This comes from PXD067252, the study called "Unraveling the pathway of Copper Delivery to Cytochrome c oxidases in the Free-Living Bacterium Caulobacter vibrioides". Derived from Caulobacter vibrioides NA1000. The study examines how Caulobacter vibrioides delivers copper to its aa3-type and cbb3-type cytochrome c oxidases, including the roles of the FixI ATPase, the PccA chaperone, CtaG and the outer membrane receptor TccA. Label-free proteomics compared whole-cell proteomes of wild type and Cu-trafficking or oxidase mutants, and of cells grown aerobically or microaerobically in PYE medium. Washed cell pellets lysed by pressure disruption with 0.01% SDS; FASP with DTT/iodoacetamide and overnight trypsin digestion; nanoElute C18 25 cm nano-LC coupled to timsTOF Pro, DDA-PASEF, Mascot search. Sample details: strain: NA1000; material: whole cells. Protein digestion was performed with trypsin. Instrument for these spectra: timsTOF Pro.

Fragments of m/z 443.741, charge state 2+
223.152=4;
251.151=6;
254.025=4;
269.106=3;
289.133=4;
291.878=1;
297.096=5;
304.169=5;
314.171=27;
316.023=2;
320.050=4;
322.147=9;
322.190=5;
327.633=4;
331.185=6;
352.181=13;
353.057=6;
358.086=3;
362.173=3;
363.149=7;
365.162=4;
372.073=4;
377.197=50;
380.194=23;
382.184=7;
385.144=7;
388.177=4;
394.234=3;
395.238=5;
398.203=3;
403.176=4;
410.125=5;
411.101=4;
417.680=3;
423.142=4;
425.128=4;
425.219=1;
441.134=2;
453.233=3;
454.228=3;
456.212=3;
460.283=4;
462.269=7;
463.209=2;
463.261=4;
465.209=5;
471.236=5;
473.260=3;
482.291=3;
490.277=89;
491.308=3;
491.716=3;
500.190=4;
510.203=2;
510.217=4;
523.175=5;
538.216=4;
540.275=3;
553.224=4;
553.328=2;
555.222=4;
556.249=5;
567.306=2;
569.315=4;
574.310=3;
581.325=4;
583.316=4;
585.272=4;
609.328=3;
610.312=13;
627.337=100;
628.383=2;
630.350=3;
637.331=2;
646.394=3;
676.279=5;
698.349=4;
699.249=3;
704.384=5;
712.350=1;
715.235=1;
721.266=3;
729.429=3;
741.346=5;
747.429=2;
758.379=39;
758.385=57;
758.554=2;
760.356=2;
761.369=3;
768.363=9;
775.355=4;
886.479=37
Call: KMHLAMR
Probability correct: 0.99
Lower-ranked matches: none close
Mods: none; Formula: C37H67N13O8S2; Theoretical neutral mass: 885.4677 Da; Share of listed intensity explained: 46%; Bonds covered: 6 of 6; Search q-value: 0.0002; Protein match: Cytokinin riboside 5'-monophosphate phosphoribohydrolase (CCNA_00853, A0A0H3C6P1); Protein positions: 160-166; Species: Caulobacter vibrioides; Stretches of unproven order: none
Ion assignments: y5 at 627.337 | y4 at 490.277 | y3 at 377.197 | y6 at 758.379 | y5^2+ at 314.171 | y5-NH3 at 610.312 | internal HL at 251.151 | y6-NH3 at 741.346 | internal HL-CO at 223.152 | y2-NH3 at 289.133 | b5 at 581.325 | internal MH at 269.106 | y4-NH3 at 473.260 | a5 at 553.328 | b6 at 712.350